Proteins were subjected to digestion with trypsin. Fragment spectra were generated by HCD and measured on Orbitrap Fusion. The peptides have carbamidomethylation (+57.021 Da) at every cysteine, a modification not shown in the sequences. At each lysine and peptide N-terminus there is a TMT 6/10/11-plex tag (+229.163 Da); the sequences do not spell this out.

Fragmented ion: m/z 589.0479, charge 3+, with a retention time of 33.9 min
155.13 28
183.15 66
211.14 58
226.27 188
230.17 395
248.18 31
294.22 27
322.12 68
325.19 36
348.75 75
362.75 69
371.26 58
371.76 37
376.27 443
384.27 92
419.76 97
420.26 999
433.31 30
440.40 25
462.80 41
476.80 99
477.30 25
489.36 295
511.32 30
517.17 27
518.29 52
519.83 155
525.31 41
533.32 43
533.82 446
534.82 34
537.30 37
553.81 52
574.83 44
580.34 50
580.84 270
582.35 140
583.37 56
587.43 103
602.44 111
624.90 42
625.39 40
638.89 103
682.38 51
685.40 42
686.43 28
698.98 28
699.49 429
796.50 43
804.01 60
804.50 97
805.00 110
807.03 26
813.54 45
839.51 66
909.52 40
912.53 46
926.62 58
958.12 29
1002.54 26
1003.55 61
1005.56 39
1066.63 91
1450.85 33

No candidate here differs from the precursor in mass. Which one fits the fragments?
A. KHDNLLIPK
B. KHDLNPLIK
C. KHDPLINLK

Answer: B
Counting the matched b and y ions gives 10 for A, 16 for B and 9 for C.

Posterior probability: 0.99
Peaks accounted for: 183.15 = int(PL-CO) | 211.14 = int(PL) | 230.17 = intact tag | 294.22 = b1++ | 325.19 = int(LNP) | 362.75 = b2++ | 376.27 = y1+ | 420.26 = b3++ | 476.80 = b4++ | 489.36 = y2+ | 525.31 = b5-NH3++ | 533.82 = b5++ | 582.35 = b6++ | 583.37 = parent-NH3+++ | 587.43 = b1+ | 602.44 = y3+ | 638.89 = b7++ | 686.43 = b8-H2O++ | 699.49 = y4+ | 813.54 = y5+ | 839.51 = b3+ | 926.62 = y6+ | 1066.63 = b5+